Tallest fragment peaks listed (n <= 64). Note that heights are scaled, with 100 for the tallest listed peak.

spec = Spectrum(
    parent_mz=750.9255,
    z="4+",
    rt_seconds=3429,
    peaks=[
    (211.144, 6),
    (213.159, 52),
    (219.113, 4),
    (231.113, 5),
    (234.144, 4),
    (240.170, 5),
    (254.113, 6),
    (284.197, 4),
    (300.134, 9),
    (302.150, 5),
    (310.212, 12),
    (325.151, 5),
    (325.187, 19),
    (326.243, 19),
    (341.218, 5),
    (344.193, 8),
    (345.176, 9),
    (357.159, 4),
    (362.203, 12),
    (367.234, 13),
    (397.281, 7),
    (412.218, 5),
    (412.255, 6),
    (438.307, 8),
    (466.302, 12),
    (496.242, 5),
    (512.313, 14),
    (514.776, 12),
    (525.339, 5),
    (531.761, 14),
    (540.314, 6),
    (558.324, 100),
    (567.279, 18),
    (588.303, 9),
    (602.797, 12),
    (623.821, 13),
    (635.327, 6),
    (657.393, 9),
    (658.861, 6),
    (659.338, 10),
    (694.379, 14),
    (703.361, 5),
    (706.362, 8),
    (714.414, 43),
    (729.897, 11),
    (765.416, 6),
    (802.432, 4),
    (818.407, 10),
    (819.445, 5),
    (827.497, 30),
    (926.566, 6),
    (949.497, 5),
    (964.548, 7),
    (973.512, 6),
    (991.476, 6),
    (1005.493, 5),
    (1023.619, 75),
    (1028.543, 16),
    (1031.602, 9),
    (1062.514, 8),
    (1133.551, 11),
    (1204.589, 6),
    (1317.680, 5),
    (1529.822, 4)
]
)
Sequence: VIIAGAGGAAHLPGMAAAFTSIPVLGVPVQSK
Match confidence: very high, 99%
PTMs: none
Elemental formula: C137H226N36O37S
Theoretical neutral mass: 2999.6630 Da
Mass error: +3.3 ppm
Explained intensity: 67%
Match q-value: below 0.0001
Protein: N5-carboxyaminoimidazole ribonucleotide mutase (purE, B6EP27)
Protein positions: 75-106
Protein's organism: Aliivibrio salmonicida
Residues the ladder does not order: V1-I2, G5-A6, G7-L12, P13-M15, F19-I22, P28-V29, S31-K32
Interpreted peaks:
234.144  y2
362.203  y3
558.324  y5
657.393  y6
714.414  y7
827.497  y8
926.566  y9
1023.619  y10
512.313  y10²⁺
213.159  b2
326.243  b3
397.281  b4
525.339  b6
1031.602  b12
658.861  b15²⁺
694.379  b16²⁺
729.897  b17²⁺
1529.822  b18
765.416  b18²⁺
344.193  y3-H2O
345.176  y3-NH3
540.314  y5-H2O
211.144  int LP
219.113  int AF
310.212  int IPV
325.187  int PVQ
357.159  int PGMA
367.234  int PVLG
412.218  int PVQS
466.302  int PVLGV

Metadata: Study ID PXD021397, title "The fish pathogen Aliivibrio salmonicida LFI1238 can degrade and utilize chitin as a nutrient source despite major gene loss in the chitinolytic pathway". Material from Aliivibrio salmonicida LFI1238 was analysed. Recorded for this sample: strain: LFI1238; medium: minimal medium with 1% beta-chitin as sole carbon source; time: mid-exponential phase. Cleaved with trypsin. Fragment spectra were generated by HCD and measured on Q Exactive.